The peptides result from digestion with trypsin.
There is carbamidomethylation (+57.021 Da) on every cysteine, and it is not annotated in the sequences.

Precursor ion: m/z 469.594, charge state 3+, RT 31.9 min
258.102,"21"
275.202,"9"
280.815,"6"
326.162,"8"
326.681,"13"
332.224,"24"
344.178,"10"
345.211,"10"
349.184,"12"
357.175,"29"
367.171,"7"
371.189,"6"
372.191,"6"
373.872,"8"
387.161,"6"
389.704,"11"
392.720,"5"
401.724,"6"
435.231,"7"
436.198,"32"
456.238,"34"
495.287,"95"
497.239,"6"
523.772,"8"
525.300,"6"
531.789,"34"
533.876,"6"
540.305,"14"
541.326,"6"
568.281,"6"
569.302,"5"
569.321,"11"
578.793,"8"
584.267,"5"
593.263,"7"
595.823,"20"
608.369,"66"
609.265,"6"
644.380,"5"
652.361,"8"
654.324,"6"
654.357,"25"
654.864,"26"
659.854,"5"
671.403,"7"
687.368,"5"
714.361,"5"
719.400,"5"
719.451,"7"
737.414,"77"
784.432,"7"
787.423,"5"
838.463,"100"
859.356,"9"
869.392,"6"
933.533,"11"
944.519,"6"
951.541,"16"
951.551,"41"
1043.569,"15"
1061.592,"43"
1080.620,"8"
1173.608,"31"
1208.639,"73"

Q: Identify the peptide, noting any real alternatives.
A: VVEQLTELYGKK
Posterior probability: 0.99
Other contenders: none in contention

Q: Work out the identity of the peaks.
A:
* 275.202 = y2
* 332.224 = y3
* 344.178 = int LTE
* 349.184 = int YGK
* 357.175 = int VEQ
* 371.189 = int EQL
* 456.238 = b4
* 495.287 = y4
* 531.789 = y9-NH3++
* 540.305 = y9++
* 541.326 = a5
* 569.321 = b5
* 595.823 = y10-H2O++
* 608.369 = y5
* 652.361 = b6-H2O
* 654.357 = y11++
* 654.864 = y11++ 13C
* 719.400 = y6-H2O
* 737.414 = y6
* 838.463 = y7
* 933.533 = y8-H2O
* 951.551 = y8
* 1061.592 = y9-H2O
* 1208.639 = y10